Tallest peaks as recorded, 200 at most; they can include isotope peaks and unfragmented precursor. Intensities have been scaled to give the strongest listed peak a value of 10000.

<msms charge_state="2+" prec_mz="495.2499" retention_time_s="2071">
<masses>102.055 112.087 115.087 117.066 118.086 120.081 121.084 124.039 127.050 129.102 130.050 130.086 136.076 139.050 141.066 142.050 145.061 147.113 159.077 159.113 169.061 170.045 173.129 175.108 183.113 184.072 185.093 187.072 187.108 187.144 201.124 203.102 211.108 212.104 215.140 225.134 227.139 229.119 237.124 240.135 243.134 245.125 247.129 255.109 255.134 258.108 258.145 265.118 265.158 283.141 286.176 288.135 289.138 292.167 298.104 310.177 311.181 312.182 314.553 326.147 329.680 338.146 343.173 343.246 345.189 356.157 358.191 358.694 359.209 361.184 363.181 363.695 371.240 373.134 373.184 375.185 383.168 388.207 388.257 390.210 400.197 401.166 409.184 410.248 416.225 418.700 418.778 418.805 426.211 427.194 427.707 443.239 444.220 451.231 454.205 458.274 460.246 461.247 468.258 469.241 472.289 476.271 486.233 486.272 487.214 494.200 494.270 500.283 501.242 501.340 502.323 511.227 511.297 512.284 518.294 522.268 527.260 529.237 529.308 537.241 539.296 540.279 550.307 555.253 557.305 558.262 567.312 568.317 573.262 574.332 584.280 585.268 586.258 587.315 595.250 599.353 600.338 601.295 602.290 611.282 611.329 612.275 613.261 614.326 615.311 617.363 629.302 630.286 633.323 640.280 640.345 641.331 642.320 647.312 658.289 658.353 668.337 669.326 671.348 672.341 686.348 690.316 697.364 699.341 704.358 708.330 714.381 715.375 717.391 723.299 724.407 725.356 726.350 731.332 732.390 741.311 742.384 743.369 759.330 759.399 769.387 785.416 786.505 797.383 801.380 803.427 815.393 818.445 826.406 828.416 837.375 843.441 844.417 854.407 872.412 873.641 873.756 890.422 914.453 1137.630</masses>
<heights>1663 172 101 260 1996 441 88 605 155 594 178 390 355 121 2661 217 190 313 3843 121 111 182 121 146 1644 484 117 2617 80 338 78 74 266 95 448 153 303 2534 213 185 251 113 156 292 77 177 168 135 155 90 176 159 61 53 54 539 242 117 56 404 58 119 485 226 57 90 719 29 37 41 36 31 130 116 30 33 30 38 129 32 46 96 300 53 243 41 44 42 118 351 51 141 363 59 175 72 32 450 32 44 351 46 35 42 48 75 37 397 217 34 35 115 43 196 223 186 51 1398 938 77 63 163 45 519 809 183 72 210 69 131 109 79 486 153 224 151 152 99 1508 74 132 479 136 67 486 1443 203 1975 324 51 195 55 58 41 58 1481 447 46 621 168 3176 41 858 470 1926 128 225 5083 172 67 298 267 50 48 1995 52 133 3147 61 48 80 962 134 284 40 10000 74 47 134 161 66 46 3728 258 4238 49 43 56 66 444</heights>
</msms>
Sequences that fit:
#1 GEADRTLEV (firm, 99%)
PTMs: none | Molecular formula: C40H68N12O17 | Calculated mass: 988.4825 Da | Share of listed intensity explained: 59% | Backbone bonds with an ion: 7 of 8 | Measured neutral mass: 988.485 Da | Residues whose order the peaks leave open: G1-E2
Marked peaks: y1 (118.086), y2 (247.129), y5 (617.363), y6 (732.390), y7 (803.427), b2 (187.072), b3 (258.108), b4 (373.134), b5 (529.237), b6 (630.286), b7 (743.369), b8 (872.412), y2-H2O (229.119), y5-H2O (599.353), y5-NH3 (600.338), y6-H2O (714.381), y7-H2O (785.416), y8-H2O (914.453), b2-H2O (169.061), b5-H2O (511.227), b6-H2O (612.275), b6-NH3 (613.261), b7-H2O (725.356), b7-NH3 (726.350), b7-H2O²⁺ (363.181), b8-H2O (854.407), b8-H2O²⁺ (427.707), a2 (159.077), a5 (501.242), a6 (602.290), a7 (715.375), a8 (844.417), TL-CO internal (187.144), TL internal (215.140), LE internal (243.134), ADR internal (343.173), RTL internal (371.240), DRT internal (373.184), ADRT internal (444.220), DRTL internal (486.272), RTLE internal (500.283), imm(E) (102.055), imm(R-NH3) (112.087)

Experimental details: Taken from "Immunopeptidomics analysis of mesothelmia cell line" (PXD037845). Species sampled: Homo sapiens. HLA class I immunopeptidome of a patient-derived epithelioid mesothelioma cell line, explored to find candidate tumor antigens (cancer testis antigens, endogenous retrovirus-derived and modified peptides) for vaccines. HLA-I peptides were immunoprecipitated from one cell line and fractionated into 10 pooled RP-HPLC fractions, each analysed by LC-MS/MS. Prep note: protease digestion skipped. Recorded on Orbitrap Fusion.